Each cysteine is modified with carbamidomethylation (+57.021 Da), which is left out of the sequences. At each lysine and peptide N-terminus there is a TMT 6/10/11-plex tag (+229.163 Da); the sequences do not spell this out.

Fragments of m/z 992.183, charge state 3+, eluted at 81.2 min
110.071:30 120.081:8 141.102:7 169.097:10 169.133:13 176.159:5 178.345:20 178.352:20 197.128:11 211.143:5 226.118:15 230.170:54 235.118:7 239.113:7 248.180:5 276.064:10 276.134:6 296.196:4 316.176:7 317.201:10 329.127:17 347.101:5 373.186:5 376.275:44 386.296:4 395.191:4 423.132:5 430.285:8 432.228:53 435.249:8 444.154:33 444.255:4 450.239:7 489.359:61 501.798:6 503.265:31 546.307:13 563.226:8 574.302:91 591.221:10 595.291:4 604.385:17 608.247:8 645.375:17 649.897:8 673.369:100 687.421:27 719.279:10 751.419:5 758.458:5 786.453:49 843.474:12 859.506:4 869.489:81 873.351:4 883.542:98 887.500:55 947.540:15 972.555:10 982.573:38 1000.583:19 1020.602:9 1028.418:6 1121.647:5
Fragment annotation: 376.275 y1, 489.359 y2, 604.385 y3, 751.419 y4, 947.540 y6, 317.201 b1, 432.228 b2, 503.265 b3, 574.302 b4, 673.369 b5, 786.453 b6, 887.500 b7, 1000.583 b8, 687.421 y4-CH4SO, 883.542 y6-CH4SO, 1020.602 y7-CH4SO, 1121.647 y8-CH4SO, 869.489 b7-H2O, 982.573 b8-H2O, 546.307 a4, 645.375 a5, 758.458 a6, 859.506 a7, 141.102 PA-CO internal, 169.097 PA internal, 169.133 PV-CO internal, 197.128 PV internal, 211.143 IP internal, 235.118 HP internal, 239.113 TH internal, 276.064 CD internal, 276.134 FQ internal, 329.127 PAC internal, 347.101 ACD internal, 423.132 CDF internal, 444.154 PACD internal, 591.221 PACDF internal, 719.279 PACDFQ internal, 110.071 immonium H, 120.081 immonium F, 230.170 intact tag
Peptide matches:
#1 SDAAVLTIPACDFQATHPVM(ox)DLK - high
Modifications: oxidation on M20
Formula: C125[13C]8H214N30[15N]2O40S2
Calculated monoisotopic mass: 2973.5346 Da
Share of listed intensity explained: 86%
Bond coverage: 13 of 22
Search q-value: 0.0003
Precursor neutral mass: 2973.527 Da
Residues whose order the peaks leave open: P9-H17, P18-V19

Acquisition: The study's record names Homo sapiens and Mus musculus. The sample: material: patient-derived xenograft tumor; clinical group: ER-positive breast cancer; fraction: 04. Protein cleavage by trypsin. Spectra were acquired by HCD fragmentation; the instrument was LTQ Orbitrap.